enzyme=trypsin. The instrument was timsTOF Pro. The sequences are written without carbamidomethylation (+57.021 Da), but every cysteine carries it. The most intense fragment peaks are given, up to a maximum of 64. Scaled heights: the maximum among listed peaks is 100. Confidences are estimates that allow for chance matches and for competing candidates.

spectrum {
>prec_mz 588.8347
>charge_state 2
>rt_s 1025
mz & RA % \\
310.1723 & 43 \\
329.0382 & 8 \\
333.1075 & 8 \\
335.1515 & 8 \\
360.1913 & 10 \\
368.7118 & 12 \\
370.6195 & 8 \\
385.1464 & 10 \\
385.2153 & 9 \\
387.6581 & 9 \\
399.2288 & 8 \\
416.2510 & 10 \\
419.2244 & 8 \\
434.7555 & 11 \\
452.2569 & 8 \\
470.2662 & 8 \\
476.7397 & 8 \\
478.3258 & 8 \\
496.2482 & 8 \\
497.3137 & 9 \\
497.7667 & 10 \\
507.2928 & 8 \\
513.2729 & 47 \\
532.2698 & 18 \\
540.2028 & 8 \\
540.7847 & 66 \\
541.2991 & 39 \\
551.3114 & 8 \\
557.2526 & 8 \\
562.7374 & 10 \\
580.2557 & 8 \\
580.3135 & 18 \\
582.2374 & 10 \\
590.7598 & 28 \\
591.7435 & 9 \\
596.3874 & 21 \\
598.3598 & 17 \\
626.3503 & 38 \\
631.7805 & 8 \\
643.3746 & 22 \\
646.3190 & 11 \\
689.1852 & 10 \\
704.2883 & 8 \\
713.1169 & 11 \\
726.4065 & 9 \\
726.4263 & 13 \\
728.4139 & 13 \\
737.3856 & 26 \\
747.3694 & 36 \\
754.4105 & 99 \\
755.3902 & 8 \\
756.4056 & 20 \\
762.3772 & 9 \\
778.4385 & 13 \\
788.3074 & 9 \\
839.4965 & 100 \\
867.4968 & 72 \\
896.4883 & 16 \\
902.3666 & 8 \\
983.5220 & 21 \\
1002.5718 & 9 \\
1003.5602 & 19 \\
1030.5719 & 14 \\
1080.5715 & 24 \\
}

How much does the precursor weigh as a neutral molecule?
The neutral mass is 1175.655 Da, from (m/z − 1.00728) × 2.

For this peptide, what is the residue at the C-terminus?
That is lysine (K).

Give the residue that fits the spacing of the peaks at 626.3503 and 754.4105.
Here the gap is 128.0602, a match for glutamine (Q) with its residue mass of 128.0586.

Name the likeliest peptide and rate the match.
RLENLQIYK
Posterior probability: 95%

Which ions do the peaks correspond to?
  310.1723 y2
  551.3114 y4
  778.4385 y6
  399.2288 b3
  513.2729 b4
  626.3503 b5
  754.4105 b6
  867.4968 b7
  1030.5719 b8
  496.2482 b4-NH3
  737.3856 b6-NH3
  368.7118 b6-H2O++
  598.3598 a5
  839.4965 a7
  580.3135 p-NH3++

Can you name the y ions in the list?
y2, y4 and y6.

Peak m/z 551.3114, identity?
The ion y4 gives the peak at m/z 551.3114; it corresponds to the last 4 residues (QIYK), charge 1+.

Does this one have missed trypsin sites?
Missed sites: 1, after R1.

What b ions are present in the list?
b3, b4, b5, b6, b7 and b8.